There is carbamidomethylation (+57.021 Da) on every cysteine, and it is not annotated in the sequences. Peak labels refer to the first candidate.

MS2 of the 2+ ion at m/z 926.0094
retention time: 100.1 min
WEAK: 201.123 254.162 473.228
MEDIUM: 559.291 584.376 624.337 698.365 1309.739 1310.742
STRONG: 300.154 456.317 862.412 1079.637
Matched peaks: 1079.637 -> y11; 456.317 -> y4; 300.154 -> b3; 584.376 -> y6; 1310.742 -> y13 13C; 1309.739 -> y13
Top candidate: LADLETEPSPTLGAPVLK (0.90)
Modifications: none; Matched intensity: 68%; From protein: Flavodoxin-like domain-containing protein (CHLRE_12g531900v5, A0A2K3D4W9)

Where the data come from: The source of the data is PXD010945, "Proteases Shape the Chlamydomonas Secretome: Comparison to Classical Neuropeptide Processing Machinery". Organism: Chlamydomonas reinhardtii. Sample conditions: material: soluble secretome of mating gametes; extract: SDS-PAGE gel slice, tryptic digest. Enzyme: trypsin. The data come from Orbitrap Fusion.